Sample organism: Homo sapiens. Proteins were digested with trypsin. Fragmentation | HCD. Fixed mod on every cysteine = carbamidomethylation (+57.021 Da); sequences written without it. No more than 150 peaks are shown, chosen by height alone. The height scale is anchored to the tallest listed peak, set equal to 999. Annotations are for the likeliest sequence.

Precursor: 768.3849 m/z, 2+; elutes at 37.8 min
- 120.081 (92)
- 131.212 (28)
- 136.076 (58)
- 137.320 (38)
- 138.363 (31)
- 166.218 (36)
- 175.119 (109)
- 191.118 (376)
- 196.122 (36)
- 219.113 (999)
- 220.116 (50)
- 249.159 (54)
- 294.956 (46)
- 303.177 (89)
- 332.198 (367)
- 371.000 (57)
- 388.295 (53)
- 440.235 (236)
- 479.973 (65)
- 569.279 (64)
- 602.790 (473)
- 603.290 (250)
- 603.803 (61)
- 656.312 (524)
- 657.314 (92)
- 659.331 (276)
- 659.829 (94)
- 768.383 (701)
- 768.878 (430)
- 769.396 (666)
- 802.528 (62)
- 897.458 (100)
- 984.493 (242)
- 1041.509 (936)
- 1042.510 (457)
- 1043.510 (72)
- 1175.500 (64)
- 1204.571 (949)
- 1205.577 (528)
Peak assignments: b2 at 219.113; y10 at 1204.571; y9 at 1041.509; p^2+ at 768.383; y10 M+1 at 1205.577; y5 at 656.312; y10^2+ at 602.790; y9 M+1 at 1042.510; p^2+ M+1 at 768.878; a2 at 191.118; b3 at 332.198; y11^2+ at 659.331; y10^2+ M+1 at 603.290; y8 at 984.493; y3 at 440.235; y1 at 175.119; y7 at 897.458; y11^2+ M+1 at 659.829; y5 M+1 at 657.314; imm. F at 120.081; y2 at 303.177; y9 M+2 at 1043.510; y4 at 569.279; imm. Y at 136.076; b2 M+1 at 220.116
Possible identities:
1. AFIYGSQLSEHQR (99%)
Chemical formula: C68H102N20O21 | Theoretical neutral mass: 1534.7528 Da | Intensity explained: 87% | Protein: Zinc finger protein 571 (ZNF571, Q7Z3V5) | Position in protein: 510-522 | Species: Homo sapiens